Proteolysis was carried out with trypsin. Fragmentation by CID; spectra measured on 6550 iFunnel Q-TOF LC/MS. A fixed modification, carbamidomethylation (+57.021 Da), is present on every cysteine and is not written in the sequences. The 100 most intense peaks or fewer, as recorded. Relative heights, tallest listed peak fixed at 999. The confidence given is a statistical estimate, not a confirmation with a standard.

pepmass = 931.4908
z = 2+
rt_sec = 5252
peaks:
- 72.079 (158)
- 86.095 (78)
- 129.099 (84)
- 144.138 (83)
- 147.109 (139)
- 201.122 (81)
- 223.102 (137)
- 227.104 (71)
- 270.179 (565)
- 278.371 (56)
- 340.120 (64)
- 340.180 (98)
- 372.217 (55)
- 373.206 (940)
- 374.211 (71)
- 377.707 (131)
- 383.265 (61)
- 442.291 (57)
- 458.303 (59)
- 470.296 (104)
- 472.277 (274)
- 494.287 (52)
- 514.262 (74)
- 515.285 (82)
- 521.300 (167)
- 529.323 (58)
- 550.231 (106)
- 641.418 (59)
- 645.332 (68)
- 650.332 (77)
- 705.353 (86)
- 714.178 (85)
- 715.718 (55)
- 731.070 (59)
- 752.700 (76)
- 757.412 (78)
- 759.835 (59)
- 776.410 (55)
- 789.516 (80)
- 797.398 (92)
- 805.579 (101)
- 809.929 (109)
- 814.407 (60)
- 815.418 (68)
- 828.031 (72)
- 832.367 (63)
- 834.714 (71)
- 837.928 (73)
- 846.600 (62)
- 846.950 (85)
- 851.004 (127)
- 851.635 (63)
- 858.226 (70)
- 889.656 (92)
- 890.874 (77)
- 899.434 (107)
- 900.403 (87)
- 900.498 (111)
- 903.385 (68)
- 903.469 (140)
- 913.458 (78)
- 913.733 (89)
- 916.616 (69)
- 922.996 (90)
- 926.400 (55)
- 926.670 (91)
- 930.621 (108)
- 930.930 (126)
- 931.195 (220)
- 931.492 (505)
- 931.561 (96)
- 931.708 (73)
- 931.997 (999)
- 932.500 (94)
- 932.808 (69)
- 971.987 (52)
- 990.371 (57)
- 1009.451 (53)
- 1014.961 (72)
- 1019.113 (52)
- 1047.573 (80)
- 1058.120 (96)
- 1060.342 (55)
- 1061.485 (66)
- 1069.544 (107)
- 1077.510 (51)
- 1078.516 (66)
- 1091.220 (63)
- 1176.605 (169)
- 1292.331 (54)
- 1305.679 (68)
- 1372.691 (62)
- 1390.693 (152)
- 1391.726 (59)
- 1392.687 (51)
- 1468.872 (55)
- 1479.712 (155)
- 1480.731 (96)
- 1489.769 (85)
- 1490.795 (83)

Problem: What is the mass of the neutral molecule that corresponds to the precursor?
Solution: A neutral mass of 1860.967 Da follows from (m/z − 1.00728) × 2.

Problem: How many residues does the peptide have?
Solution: The peptide is 17 residues long.

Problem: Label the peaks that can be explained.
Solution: y(3) +PEK = 373.206, y(4) +V = 472.277, y(8) = 900.498, y(9) +F = 1047.573, y(10) +E = 1176.605, y(11) +E = 1305.679, y(12) +S = 1392.687, y(13) +S = 1479.712, b(3) +LGV = 270.179, b(4) +L = 383.265, b(5) +S = 470.296, b(8) +SEE = 815.418, b(10) +FD = 1077.510, b(13) +TLV = 1390.693, b(14) +V = 1489.769, y(9)-H2O(2+) = 515.285, y(15)-NH3(2+) = 837.928, b(8)-H2O = 797.398, b(13)-H2O = 1372.691, parent-NH3(2+) = 922.996, parent(2+) = 931.492, imm. V = 72.079, imm. L/I = 86.095, y(3) M+1 = 374.211, parent(2+) M+1 = 931.997, parent(2+) M+2 = 932.500, b(10) M+1 = 1078.516

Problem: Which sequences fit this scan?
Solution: {"LGVLSSEEFDTLVVPEK": "almost certain, 99%"}

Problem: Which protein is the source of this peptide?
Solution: fumarate hydratase (L484_007482, W9RTY2, Morus notabilis), residues 472 to 488.

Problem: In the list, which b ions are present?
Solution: b3, b4, b5, b8, b10, b13 and b14.

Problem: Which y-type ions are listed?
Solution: y3, y4, y8, y9, y10, y11, y12 and y13.

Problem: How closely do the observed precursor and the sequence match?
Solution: Computed m/z 931.4933, giving -2.7 ppm error.